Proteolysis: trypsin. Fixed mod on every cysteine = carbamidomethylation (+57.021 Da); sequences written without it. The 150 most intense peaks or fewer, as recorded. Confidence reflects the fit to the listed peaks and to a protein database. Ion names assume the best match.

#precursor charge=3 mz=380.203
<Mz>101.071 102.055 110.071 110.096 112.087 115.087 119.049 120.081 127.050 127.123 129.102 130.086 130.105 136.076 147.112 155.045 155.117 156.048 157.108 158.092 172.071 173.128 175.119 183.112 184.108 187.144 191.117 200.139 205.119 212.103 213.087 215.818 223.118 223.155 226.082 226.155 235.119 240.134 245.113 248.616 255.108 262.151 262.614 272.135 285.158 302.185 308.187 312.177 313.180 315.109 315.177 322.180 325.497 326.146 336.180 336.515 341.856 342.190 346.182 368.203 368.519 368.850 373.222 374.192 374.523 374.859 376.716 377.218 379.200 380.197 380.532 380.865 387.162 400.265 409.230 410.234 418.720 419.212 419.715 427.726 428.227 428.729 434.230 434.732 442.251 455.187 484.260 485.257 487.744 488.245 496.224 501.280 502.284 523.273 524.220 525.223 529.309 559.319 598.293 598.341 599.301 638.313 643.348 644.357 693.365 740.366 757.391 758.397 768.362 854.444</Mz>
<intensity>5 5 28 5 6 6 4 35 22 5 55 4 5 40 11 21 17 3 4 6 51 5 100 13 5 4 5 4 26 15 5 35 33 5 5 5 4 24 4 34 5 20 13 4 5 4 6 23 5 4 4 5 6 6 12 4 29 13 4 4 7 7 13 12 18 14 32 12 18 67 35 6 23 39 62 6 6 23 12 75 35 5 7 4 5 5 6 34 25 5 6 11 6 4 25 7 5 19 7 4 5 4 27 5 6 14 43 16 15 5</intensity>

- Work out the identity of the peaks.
  175.119 is y1 +R | 400.265 is y3 +PK | 529.309 is y4 +E | 643.348 is y5 +N | 322.180 is y5 2+ | 757.391 is y6 +N | 854.444 is y7 +P | 427.726 is y7 2+ | 172.071 is b2 +GN | 285.158 is b3 +L | 157.108 is y1-H2O | 158.092 is y1-NH3 | 740.366 is y6-NH3 | 418.720 is y7-H2O 2+ | 419.212 is y7-NH3 2+ | 155.045 is b2-NH3 | 374.523 is precursor-NH3 3+ | 326.146 is internal-PNN | 455.187 is internal-PNNE | 102.055 is E immonium | 112.087 is R-NH3 immonium | 156.048 is b2-NH3 13C | 374.859 is precursor-NH3 3+ 13C | 419.715 is y7-NH3 2+ 13C | 428.227 is y7 2+ 13C | 428.729 is y7 2+ 13C2 | 644.357 is y5 13C | 758.397 is y6 13C

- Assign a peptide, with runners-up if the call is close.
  {"GNLPNNEPKR": "99%"}